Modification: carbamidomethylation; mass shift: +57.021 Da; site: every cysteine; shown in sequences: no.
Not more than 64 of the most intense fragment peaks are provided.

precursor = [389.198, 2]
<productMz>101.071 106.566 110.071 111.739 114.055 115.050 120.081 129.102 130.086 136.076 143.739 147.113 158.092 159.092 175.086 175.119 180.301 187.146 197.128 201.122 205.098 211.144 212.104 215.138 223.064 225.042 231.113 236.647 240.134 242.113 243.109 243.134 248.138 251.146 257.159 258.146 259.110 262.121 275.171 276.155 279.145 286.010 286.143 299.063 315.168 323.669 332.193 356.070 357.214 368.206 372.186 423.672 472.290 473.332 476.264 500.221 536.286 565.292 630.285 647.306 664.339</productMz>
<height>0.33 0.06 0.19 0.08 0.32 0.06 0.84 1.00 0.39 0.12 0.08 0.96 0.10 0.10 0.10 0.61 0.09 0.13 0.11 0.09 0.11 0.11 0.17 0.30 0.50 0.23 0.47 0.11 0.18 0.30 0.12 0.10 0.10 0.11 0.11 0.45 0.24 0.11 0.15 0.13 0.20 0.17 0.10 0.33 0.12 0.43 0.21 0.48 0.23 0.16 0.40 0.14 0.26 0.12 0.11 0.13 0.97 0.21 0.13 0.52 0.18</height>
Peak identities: 129.102 = y1-H2O, 536.286 = y5, 147.113 = y1, 120.081 = immonium F, 258.146 = y2-NH3, 372.186 = y4-NH3, 130.086 = y1-NH3, 101.071 = immonium Q, 114.055 = b1, 242.113 = b2, 332.193 = y3, 664.339 = y6, 275.171 = y2, 243.109 = internal GGQ, 315.168 = y3-NH3, 257.159 = y2-H2O
Best candidate: [Acetyl]-AQFGGQK - confident
Modified residues: acetylation on the N-terminus
Chemical formula: C34H52N10O11
Calculated monoisotopic mass: 776.3817 Da
Intensity explained: 44%
Bond coverage: 5 of 6
Protein match: Cell division cycle and apoptosis regulator protein 1 (CCAR1, Q8IX12)
Protein's organism: Homo sapiens
Observed mass: 776.381 Da
Order not shown by the fragments: F3-G4

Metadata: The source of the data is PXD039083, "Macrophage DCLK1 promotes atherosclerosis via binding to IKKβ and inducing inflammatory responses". The material is from Homo sapiens. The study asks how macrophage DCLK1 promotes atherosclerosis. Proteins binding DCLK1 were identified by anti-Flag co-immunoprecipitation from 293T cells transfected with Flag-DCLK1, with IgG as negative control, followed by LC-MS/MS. Sample details: strain: HEK293T; material: cell lysate immunoprecipitate; genotype: Flag-DCLK1 overexpression; extract: co-immunoprecipitation. The sample was digested using trypsin. Instrument and fragmentation method: Q Exactive Plus, HCD.